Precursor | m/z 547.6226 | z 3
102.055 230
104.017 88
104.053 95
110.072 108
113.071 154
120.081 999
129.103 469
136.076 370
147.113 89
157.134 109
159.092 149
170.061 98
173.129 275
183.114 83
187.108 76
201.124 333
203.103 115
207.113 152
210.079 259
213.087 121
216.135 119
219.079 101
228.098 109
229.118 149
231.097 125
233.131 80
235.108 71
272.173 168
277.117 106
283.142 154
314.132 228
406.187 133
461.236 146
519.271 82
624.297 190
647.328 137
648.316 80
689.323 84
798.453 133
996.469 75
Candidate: IDVSKFDVIYGGAQ(deam)K (confidence 0.70)
Observed mass: 1639.846 Da
Fragment annotation: 120.08 (Imm-F), 129.10 (y1-H2O), 136.08 (Imm-Y), 147.11 (y1), 201.12 (a2), 229.12 (b2), 461.24 (y5), 624.30 (y6)

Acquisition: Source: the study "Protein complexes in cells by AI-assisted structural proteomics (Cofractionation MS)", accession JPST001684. Sample origin: Bacillus subtilis subsp. subtilis str. 168. Sample details: strain: 168. Enzyme used for proteolysis: trypsin. The spectra were recorded on Q Exactive.